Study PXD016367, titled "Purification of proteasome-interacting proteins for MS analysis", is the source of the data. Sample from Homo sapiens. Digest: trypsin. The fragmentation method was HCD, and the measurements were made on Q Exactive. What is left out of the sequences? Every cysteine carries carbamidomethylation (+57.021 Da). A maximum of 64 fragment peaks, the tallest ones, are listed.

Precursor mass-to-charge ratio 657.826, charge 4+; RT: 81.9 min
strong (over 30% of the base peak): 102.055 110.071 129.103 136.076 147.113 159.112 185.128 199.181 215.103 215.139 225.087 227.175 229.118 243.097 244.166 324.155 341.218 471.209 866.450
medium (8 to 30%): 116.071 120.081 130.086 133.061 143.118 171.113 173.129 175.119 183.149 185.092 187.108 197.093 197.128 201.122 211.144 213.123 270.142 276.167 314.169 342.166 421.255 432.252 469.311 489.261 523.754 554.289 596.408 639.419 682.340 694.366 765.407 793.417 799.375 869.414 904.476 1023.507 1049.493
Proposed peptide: [+26.0157]-ESVELPLTHPEYYEEM[+15.9949]GIKPPK (prob. 35%)
Precursor neutral mass: 2627.275 Da
Annotated peaks:
* 147.113 = y1+
* 244.166 = y2+
* 341.218 = y3+
* 171.113 = y3++
* 469.311 = y4+
* 639.419 = y6+
* 682.340 = y17+++
* 243.097 = b2+
* 342.166 = b3+
* 471.209 = b4+
* 129.103 = y1-H2O+
* 130.086 = y1-NH3+
* 225.087 = b2-H2O+
* 324.155 = b3-H2O+
* 215.103 = a2+
* 314.169 = a3+
* 159.112 = int SV-CO
* 183.149 = int LP-CO
* 187.108 = int SV
* 197.128 = int LT-H2O
* 201.122 = int VE-CO
* 211.144 = int LP
* 215.139 = int LT
* 229.118 = int VE
* 102.055 = imm E
* 110.071 = imm H
* 136.076 = imm Y